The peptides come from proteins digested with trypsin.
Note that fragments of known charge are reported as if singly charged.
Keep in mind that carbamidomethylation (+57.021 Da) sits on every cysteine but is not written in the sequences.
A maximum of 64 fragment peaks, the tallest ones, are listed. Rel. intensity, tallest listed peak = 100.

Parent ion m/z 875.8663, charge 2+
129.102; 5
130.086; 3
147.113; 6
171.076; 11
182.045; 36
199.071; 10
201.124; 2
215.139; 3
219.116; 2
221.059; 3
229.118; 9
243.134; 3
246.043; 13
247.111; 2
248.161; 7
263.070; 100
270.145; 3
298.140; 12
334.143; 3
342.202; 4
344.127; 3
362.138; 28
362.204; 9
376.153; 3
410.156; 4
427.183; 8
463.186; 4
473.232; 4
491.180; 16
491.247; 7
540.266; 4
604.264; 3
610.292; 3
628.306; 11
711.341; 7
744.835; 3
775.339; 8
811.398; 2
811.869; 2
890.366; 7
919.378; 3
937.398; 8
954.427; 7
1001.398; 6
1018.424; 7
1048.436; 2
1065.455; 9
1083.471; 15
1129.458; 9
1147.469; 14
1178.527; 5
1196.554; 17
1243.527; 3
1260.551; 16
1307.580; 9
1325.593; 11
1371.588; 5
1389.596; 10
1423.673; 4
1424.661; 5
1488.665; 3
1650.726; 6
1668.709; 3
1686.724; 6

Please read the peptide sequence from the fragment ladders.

Charge 2+ and m/z 875.8663 put the neutral mass of the precursor at 1749.718 Da.

y ladder, read from the C-terminal end, beginning with water plus a proton (19.018):
y1 147.113: +128.095 = K
y2 248.161: +101.048 = T
y3 362.204: +114.043 = N
y4 491.247: +129.043 = E
y5 628.306: +137.059 = H
y6 775.339: +147.033 = M(+15.99)
y7 890.366: +115.027 = D
y8 1018.424: +128.058 = Q
y9 1147.469: +129.045 = E
y10 1260.551: +113.082 = L/I
y11 1389.596: +129.045 = E
y12 1488.665: +99.069 = V
Mass difference, last y ion to MH+: 262.06 = possibly D + M(+15.99)

Start at 1.007 (a proton) and follow the b series from the N-terminus:
b2 263.070: +262.063 = possibly D + M(+15.99), or M + M
b3 362.138: +99.068 = V
b4 491.180: +129.042 = E
b5 604.264: +113.084 = L/I

These steps get as far as [gap 262.063]VELEQDM[Oxidation]HENTK, leaving the gaps open. L = Leu or Ile.

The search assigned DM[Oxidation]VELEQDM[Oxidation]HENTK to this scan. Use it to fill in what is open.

262.063 = DM[Oxidation] (calculated 262.062)
Whole peptide: calculated 1749.719 Da, measured 1749.718.

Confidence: 99%
Ions assigned: y1-H2O at 129.102; y1-NH3 at 130.086; y1 at 147.113; b2-CH4SO at 199.071; int VE-CO at 201.124; int EL-CO at 215.139; int M[Oxidation]V-CO at 219.116; int VE at 229.118; int EL at 243.134; int M[Oxidation]V at 247.111; y2 at 248.161; b2 at 263.070; b3-CH4SO at 298.140; a3 at 334.143; int VEL at 342.202; b3-H2O at 344.127; b3 at 362.138; y3 at 362.204; int M[Oxidation]VE at 376.153; b4-CH4SO at 427.183; a4 at 463.186; y4-H2O at 473.232; b4 at 491.180; y4 at 491.247; b5-CH4SO at 540.266; b5 at 604.264; y5-H2O at 610.292; y5 at 628.306; y6-CH4SO at 711.341; y12^2 at 744.835; y6 at 775.339; y7 at 890.366; y8-CH4SO at 954.427; y8-NH3 at 1001.398; y8 at 1018.424; y9-CH4SO at 1083.471; y9-H2O at 1129.458; y9 at 1147.469; y10-CH4SO at 1196.554; y10-NH3 at 1243.527; y10 at 1260.551; y11-CH4SO at 1325.593; y11-H2O at 1371.588; y11 at 1389.596; y12-CH4SO at 1424.661; y12 at 1488.665